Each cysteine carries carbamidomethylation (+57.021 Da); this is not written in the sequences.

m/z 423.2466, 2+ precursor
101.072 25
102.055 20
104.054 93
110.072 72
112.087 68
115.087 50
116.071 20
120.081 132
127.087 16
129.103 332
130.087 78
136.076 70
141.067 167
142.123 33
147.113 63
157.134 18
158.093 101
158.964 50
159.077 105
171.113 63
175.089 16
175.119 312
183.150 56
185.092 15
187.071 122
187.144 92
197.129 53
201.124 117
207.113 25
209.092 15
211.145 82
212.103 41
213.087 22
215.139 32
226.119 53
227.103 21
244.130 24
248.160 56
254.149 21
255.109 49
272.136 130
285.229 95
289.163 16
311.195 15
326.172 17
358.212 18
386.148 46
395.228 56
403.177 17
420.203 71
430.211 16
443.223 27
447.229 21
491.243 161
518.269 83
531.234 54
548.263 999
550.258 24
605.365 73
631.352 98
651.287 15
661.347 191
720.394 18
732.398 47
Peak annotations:
y1 +R 175.12
y4 +NGT 447.23
y5 +A 518.27
y6 +L 631.35
y7 +T 732.40
b2 +IT 215.14
y1-NH3 158.09
b2-H2O 197.13
a2 187.14
imm. R-NH3 112.09
ID: ITLANGTR (firm, 99%)
Modifications: none
Molecular formula: C35H64N12O12
Calculated mass: 844.4767 Da
Mass error: +2.3 ppm
Order not shown by the fragments: N5-T7
Probable co-eluting peptide: ADIGAMNR [z=2] - b2 187.07, y2 289.16, y3 420.20, y4 491.24, y5 548.26, y6 661.35

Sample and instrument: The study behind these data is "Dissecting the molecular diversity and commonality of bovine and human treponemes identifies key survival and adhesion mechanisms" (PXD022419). Recorded for this sample: material: cell pellet. Digestion protease: trypsin. What were the spectra measured on? Q Exactive.